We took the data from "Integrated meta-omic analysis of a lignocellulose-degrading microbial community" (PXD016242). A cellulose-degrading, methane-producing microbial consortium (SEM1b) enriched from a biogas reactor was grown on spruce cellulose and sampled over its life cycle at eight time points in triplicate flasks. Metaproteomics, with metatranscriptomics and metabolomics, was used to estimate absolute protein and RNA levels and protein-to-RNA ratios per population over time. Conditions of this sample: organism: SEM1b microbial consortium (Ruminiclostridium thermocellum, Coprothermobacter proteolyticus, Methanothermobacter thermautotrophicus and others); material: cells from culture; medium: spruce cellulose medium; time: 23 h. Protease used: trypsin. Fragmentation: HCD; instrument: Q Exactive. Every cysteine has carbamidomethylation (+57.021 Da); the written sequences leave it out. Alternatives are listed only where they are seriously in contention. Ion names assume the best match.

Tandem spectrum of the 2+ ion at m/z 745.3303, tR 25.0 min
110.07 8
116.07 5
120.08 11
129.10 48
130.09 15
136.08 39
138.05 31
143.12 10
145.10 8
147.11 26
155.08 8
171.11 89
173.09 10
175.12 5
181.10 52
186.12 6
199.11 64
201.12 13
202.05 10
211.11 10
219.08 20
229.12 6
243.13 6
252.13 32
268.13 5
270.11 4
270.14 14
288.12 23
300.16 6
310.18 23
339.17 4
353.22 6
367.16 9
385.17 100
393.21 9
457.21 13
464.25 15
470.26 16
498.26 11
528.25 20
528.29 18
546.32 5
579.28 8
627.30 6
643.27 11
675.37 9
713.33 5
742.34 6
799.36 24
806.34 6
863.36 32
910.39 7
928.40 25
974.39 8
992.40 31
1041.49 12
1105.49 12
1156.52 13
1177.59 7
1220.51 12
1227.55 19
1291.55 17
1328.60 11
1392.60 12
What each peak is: 129.10 is y1-H2O | 130.09 is y1-NH3 | 136.08 is immonium Y | 145.10 is TA-CO internal | 147.11 is y1 | 155.08 is TA-H2O internal | 171.11 is a2 | 173.09 is TA internal | 181.10 is b2-H2O | 199.11 is b2 | 201.12 is DI-CO internal | 219.08 is AM[Oxidation] internal | 229.12 is DI internal | 243.13 is IE internal | 252.13 is b3-H2O | 270.11 is TAD-H2O internal | 270.14 is b3 | 288.12 is TAD internal | 300.16 is ADI internal | 310.18 is y2 | 367.16 is b4-H2O | 385.17 is b4 | 393.21 is y3-CH4SO | 457.21 is y3 | 464.25 is y4-CH4SO | 470.26 is a5 | 498.26 is b5 | 528.25 is y4 | 579.28 is y5-CH4SO | 627.30 is b6 | 643.27 is y5 | 713.33 is p-CH4SO(2+) | 742.34 is y6-CH4SO | 799.36 is y7-CH4SO | 806.34 is y6 | 863.36 is y7 | 928.40 is y8-CH4SO | 974.39 is y8-H2O | 992.40 is y8 | 1041.49 is y9-CH4SO | 1105.49 is y9 | 1156.52 is y10-CH4SO | 1220.51 is y10 | 1227.55 is y11-CH4SO | 1291.55 is y11 | 1328.60 is y12-CH4SO | 1392.60 is y12
Candidates: {"PTADIEGYDAM[Oxidation]YK": "99%"}
Modified residues: oxidation on M11
Precursor error: +1.2 ppm
Intensity explained: 86%
Cleavages seen: 12 of 12
Protein match: Homoserine dehydrogenase (Cthe_0290, A3DC50)
Protein positions: 193-205
Organism: Acetivibrio thermocellus
Cleavage: one end was not made by the enzyme
Residues whose order the peaks leave open: none